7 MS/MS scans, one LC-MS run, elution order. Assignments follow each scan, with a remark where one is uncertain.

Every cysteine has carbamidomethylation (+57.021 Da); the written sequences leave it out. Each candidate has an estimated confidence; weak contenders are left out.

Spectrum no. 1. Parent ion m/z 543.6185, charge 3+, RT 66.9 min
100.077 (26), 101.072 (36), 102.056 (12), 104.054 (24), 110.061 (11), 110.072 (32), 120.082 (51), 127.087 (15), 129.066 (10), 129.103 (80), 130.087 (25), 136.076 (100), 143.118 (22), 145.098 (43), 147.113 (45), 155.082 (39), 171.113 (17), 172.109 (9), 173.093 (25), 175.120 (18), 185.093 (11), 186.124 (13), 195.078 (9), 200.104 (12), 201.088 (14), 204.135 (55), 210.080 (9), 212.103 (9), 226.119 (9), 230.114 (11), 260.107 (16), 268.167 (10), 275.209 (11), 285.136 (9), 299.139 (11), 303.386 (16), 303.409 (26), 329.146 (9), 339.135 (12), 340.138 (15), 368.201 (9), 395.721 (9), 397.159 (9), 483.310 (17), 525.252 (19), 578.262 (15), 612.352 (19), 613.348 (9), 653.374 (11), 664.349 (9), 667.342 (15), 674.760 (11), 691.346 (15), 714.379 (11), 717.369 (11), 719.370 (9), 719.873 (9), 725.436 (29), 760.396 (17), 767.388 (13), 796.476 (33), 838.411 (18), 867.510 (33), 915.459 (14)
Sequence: KRPGVDHFLAECAK selected as M+1, likely
Fragment ions: [(147.113, "y1"), (578.262, "y5"), (691.346, "y6"), (838.411, "y7"), (653.374, "b6"), (395.721, "b7 2+"), (129.103, "y1-H2O"), (130.087, "y1-NH3"), (102.056, "immonium E"), (110.072, "immonium H"), (120.082, "immonium F")]

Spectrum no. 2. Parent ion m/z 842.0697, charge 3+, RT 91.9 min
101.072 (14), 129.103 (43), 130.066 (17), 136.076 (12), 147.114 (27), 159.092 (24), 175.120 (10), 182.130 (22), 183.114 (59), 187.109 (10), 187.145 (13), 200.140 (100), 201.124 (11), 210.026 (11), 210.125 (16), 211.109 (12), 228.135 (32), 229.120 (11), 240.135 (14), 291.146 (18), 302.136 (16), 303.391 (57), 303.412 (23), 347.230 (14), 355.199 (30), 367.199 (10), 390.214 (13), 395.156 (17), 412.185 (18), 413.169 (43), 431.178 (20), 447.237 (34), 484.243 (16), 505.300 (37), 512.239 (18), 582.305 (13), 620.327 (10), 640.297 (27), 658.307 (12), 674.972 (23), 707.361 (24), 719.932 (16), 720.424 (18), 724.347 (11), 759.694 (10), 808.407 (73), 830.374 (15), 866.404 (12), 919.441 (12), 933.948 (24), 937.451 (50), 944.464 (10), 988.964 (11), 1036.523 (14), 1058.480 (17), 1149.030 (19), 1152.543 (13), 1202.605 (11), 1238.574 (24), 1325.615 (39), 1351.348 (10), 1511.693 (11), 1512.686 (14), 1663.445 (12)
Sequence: QVSDVEPEKWSSDVETSDGTSIK selected as M+1, near certain
Fragment ions: [(147.114, "y1"), (347.230, "y3"), (505.300, "y5"), (620.327, "y6"), (707.361, "y7"), (808.407, "y8"), (937.451, "y9"), (1036.523, "y10"), (1238.574, "y12"), (1325.615, "y13"), (1511.693, "y14"), (228.135, "b2"), (658.307, "b6"), (129.103, "y1-H2O"), (919.441, "y9-H2O"), (988.964, "y18-H2O 2+"), (210.125, "b2-H2O"), (211.109, "b2-NH3"), (412.185, "b4-H2O"), (413.169, "b4-NH3"), (512.239, "b5-NH3"), (640.297, "b6-H2O"), (101.072, "a1"), (200.140, "a2"), (183.114, "internal SI-H2O"), (187.109, "internal VS"), (201.124, "internal SI"), (229.120, "internal VE"), (302.136, "internal VSD"), (355.199, "internal PEK"), (431.178, "internal SDVE"), (484.243, "internal EPEK"), (159.092, "immonium W"), (1512.686, "y14 13C")]

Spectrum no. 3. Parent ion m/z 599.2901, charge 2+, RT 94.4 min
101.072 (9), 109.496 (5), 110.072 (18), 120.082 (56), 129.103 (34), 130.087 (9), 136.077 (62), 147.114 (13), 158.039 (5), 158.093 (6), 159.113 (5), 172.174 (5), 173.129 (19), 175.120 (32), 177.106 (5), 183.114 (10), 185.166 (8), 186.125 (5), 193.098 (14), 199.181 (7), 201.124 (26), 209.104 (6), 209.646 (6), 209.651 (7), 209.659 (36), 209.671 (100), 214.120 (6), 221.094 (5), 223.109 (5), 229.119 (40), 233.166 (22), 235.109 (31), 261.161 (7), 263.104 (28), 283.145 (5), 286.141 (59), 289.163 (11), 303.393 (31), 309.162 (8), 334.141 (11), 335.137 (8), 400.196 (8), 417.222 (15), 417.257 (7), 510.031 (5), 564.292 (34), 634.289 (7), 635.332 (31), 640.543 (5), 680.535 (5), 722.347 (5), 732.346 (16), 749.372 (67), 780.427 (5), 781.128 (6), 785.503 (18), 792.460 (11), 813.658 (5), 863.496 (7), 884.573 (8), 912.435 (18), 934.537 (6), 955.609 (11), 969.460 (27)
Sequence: [+27.9949]-SIGYNAFQNR, likely; else S[+27.9949]IGYNAFQNR, long shot
Localization is not certain.
Fragment ions (top candidate): [(175.120, "y1"), (289.163, "y2"), (417.222, "y3"), (564.292, "y4"), (635.332, "y5"), (749.372, "y6"), (912.435, "y7"), (969.460, "y8"), (229.119, "b2"), (286.141, "b3"), (634.289, "b6"), (158.093, "y1-NH3"), (400.196, "y3-NH3"), (732.346, "y6-NH3"), (201.124, "a2"), (193.098, "internal GY-CO"), (221.094, "internal GY"), (335.137, "internal GYN"), (101.072, "immonium Q"), (120.082, "immonium F"), (136.077, "immonium Y")]

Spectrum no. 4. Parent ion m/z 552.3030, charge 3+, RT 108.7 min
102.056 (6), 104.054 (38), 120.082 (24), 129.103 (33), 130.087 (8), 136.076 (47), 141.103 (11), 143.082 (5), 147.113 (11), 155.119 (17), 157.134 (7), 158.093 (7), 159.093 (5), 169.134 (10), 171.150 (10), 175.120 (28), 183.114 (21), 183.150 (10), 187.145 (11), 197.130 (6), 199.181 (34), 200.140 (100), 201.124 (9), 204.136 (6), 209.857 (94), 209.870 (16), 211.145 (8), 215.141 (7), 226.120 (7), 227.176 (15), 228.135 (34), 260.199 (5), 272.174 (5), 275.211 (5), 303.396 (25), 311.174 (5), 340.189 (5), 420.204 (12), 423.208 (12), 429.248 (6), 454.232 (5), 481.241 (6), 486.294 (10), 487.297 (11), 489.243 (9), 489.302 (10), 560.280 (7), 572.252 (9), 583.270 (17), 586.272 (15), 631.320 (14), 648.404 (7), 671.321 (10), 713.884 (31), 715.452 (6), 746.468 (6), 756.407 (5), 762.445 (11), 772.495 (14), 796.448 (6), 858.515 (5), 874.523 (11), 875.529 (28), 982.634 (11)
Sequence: NLPALRNPFAAAQDR selected as M+1, very likely
Fragment ions: [(175.120, "y1"), (489.243, "y4"), (560.280, "y5"), (631.320, "y6"), (713.884, "y13 2+"), (228.135, "b2"), (158.093, "y1-NH3"), (200.140, "a2"), (120.082, "immonium F")]

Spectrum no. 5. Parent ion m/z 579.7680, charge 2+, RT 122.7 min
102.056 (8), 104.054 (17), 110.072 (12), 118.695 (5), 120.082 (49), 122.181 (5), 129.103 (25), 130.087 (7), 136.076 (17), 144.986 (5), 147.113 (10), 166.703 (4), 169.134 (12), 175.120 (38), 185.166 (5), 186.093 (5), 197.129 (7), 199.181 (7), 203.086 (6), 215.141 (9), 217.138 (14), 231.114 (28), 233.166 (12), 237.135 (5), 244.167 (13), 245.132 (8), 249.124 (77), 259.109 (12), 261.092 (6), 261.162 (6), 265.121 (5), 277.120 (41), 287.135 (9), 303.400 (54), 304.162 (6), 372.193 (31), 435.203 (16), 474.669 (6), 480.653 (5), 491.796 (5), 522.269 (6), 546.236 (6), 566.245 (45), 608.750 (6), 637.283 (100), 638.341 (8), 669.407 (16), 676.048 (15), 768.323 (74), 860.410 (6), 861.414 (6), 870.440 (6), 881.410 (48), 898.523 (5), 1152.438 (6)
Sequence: EFLMAMMER selected as M+1, near certain
Fragment ions: [(175.120, "y1"), (304.162, "y2"), (435.203, "y3"), (566.245, "y4"), (637.283, "y5"), (768.323, "y6"), (881.410, "y7"), (277.120, "b2"), (287.135, "y2-NH3"), (259.109, "b2-H2O"), (372.193, "b3-H2O"), (102.056, "a1"), (249.124, "a2"), (203.086, "internal MA"), (217.138, "internal LM-CO"), (233.166, "internal FL-CO"), (245.132, "internal LM"), (261.092, "internal ME"), (261.162, "internal FL"), (104.054, "immonium M"), (120.082, "immonium F")]

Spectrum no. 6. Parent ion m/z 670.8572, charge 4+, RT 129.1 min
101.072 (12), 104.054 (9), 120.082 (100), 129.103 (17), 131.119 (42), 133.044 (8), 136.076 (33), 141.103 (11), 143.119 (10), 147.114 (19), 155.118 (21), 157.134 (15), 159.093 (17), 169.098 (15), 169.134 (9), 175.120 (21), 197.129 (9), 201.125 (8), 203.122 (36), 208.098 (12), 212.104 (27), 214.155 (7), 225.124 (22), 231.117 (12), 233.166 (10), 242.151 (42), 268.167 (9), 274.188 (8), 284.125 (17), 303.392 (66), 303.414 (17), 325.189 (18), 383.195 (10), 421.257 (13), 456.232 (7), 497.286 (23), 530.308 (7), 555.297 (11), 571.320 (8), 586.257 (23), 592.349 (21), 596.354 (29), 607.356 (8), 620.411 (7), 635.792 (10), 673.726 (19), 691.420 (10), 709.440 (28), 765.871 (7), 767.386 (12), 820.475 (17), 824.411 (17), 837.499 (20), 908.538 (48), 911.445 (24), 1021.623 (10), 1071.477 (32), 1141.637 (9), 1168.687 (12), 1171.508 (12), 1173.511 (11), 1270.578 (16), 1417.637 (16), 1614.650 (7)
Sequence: IQPADVHQYTSGDVFIAQLVGGHVK selected as M+1, very likely
Fragment ions: [(147.114, "y1"), (497.286, "y5"), (596.354, "y6"), (709.440, "y7"), (837.499, "y8"), (908.538, "y9"), (1021.623, "y10"), (1168.687, "y11"), (242.151, "b2"), (129.103, "y1-H2O"), (820.475, "y8-NH3"), (225.124, "b2-NH3"), (214.155, "a2"), (284.125, "internal PAD"), (383.195, "internal PADV"), (101.072, "immonium Q"), (120.082, "immonium F"), (136.076, "immonium Y")]

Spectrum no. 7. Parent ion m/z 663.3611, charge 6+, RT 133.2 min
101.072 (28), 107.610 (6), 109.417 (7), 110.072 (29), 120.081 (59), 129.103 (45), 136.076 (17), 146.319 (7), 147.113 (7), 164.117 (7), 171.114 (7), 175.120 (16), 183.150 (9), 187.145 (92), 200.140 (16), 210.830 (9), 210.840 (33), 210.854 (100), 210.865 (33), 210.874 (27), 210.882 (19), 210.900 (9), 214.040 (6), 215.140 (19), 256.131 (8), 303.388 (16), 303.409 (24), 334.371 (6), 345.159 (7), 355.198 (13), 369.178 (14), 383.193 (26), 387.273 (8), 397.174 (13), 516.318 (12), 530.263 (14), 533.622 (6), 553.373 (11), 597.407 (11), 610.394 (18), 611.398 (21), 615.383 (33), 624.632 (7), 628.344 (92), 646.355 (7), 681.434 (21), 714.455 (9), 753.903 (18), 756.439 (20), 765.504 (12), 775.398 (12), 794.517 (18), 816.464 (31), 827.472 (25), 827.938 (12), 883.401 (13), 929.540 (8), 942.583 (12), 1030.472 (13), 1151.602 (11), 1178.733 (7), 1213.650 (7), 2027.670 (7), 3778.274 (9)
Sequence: TLLRLPAATSTHEDFQPGTLFHNVLGDTIAKPEQVR selected as M+2, very likely
Fragment ions: [(175.120, "y1"), (628.344, "y5"), (756.439, "y6"), (827.472, "y7"), (1213.650, "y11"), (646.355, "y17 3+"), (215.140, "b2"), (597.407, "b5"), (765.504, "b7"), (753.903, "b14 2+"), (1151.602, "y21-H2O 2+"), (187.145, "a2"), (256.131, "internal PGT"), (355.198, "internal KPE"), (101.072, "immonium Q"), (110.072, "immonium H"), (120.081, "immonium F")]

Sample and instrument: This sample is of Drosophila melanogaster origin. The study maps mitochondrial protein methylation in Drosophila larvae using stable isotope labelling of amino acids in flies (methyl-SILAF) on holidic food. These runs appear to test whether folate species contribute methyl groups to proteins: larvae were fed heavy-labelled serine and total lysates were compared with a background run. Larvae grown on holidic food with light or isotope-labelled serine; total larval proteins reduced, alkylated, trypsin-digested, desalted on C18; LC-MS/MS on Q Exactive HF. Proteins were digested with trypsin. Fragmentation | HCD.